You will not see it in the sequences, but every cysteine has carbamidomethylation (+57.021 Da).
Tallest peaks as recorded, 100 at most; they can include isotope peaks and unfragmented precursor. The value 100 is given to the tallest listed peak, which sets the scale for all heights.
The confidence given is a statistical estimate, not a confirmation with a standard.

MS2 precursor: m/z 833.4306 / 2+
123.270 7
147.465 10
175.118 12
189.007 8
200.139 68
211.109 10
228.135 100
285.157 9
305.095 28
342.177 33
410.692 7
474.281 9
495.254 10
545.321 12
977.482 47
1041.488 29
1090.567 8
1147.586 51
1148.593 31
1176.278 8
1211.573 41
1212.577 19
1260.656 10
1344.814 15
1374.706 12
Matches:
  NLNIGLGYM(ox)EAWIR [high]
Modifications: oxidation on M9
Error: +7.3 ppm
Share of listed intensity explained: 84%
From protein: Malate synthase (SMACR_05223, A0A8S8ZTF3)
Order not fixed by the main ion series: N1-L2, G5-L6, G7-E10, W12-I13
Peaks accounted for: 175.118 = y1, 200.139 = a2, 211.109 = b2-NH3, 228.135 = b2, 285.157 = internal NIG, 342.177 = b3, 474.281 = y3, 495.254 = b5-NH3, 545.321 = y4, 977.482 = y8-CH4SO, 1041.488 = y8, 1090.567 = y9-CH4SO, 1147.586 = y10-CH4SO, 1148.593 = y10-CH4SO iso1, 1211.573 = y10, 1212.577 = y10 iso1, 1374.706 = y12-CH4SO

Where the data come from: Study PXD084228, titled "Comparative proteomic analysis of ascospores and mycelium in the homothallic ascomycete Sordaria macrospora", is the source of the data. This one is from Sordaria macrospora. Conditions of this sample: genotype: wild type; medium: SWG medium. Proteins were cut into peptides with trypsin. These are HCD spectra acquired on Q Exactive HF.